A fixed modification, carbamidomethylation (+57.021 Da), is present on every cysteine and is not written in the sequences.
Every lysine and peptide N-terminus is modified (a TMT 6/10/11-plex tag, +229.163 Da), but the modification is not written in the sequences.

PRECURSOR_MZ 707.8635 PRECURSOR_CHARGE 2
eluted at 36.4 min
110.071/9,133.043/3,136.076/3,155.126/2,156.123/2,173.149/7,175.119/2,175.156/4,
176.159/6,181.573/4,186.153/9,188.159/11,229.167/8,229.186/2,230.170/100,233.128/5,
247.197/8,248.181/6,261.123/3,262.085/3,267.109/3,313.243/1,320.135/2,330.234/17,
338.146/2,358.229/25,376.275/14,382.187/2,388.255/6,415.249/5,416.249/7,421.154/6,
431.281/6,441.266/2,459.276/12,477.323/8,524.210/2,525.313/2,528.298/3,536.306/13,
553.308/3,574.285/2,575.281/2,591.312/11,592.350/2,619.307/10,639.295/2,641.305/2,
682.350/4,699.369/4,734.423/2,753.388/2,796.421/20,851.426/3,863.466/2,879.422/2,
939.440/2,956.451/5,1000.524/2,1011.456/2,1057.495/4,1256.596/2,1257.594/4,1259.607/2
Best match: QTCPYCK, high, 99%
Modifications: only the fixed ones
Formula: C55[13C]8H101N13[15N]2O17S2
Monoisotopic mass: 1413.7150 Da
Precursor error: -1.8 ppm
Explained intensity: 61%
Bond coverage: 6 of 6
From protein: E3 ubiquitin ligase Rnf121 (Rnf121, Q8R1Z9)
Protein positions: 270-276
Organism: Mus musculus
Observed mass: 1413.712 Da
Stretches of unproven order: none
Peak annotations:
133.043: imm. C(cam)
136.076: imm. Y
230.170: cleaved tag
330.234: a1
358.229: b1
376.275: y1
421.154: internal CPY
431.281: a2
441.266: b2-H2O
459.276: b2
536.306: y2
591.312: a3
619.307: b3
699.369: y3
796.421: y4
851.426: a5
879.422: b5
956.451: y5
1057.495: y6

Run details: Sample organism: Mus musculus. Sample details: strain: C57BL/6J background; material: hippocampus; time: postnatal day 20; extract: total proteome (phospho-enrichment flow-through), high-pH reversed-phase fraction; tmt mix: 5 control and 5 Ndr1/2 double knockout hippocampi; fraction: high-pH fraction 4. Digested with trypsin. Mass spectrometer: Orbitrap Eclipse. Fragmentation method: HCD.